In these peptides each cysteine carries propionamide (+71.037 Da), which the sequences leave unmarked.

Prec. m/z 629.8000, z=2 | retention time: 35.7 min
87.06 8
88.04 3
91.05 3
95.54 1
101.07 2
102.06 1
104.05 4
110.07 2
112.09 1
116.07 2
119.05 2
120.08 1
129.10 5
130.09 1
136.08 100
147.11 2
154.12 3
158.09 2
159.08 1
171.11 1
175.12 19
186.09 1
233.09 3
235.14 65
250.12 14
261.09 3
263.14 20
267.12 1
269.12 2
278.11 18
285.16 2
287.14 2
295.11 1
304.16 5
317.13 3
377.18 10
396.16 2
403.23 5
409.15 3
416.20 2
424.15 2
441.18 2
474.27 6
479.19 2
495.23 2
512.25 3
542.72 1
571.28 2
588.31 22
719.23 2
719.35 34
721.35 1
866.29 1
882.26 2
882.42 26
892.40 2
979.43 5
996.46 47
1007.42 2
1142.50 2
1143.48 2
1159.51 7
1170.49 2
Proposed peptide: VYNYMNAVER, 99%
Mods: none | Calculated mass: 1257.5812 Da | Intensity explained: 86% | Bonds covered: 8 of 9 | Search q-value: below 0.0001 | Species: Homo sapiens | Residues whose order the peaks leave open: V1-Y2
Peak assignments: 87.06 -> N immonium, 102.06 -> E immonium, 104.05 -> M immonium, 112.09 -> R-NH3 immonium, 136.08 -> Y immonium, 158.09 -> y1-NH3, 171.11 -> AV internal, 175.12 -> y1, 186.09 -> NA internal, 235.14 -> a2, 250.12 -> YN-CO internal, 263.14 -> b2, 267.12 -> YM-CO internal, 278.11 -> YN internal, 285.16 -> NAV internal, 287.14 -> y2-NH3, 295.11 -> YM internal, 304.16 -> y2, 317.13 -> MNA internal, 377.18 -> b3, 403.23 -> y3, 409.15 -> NYM internal, 416.20 -> MNAV internal, 441.18 -> YNY internal, 474.27 -> y4, 571.28 -> y5-NH3, 588.31 -> y5, 719.35 -> y6, 882.42 -> y7, 979.43 -> y8-NH3, 996.46 -> y8, 1142.50 -> y9-NH3

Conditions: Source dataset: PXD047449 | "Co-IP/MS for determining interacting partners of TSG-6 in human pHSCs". Species of origin: Homo sapiens. Conditions of this sample: material: primary hepatic stellate cells; treatment: vehicle (PBS); time: 2 h; extract: anti-His tag co-immunoprecipitation. The proteins were cleaved with trypsin. Instrument: Orbitrap Fusion (fragmentation by HCD).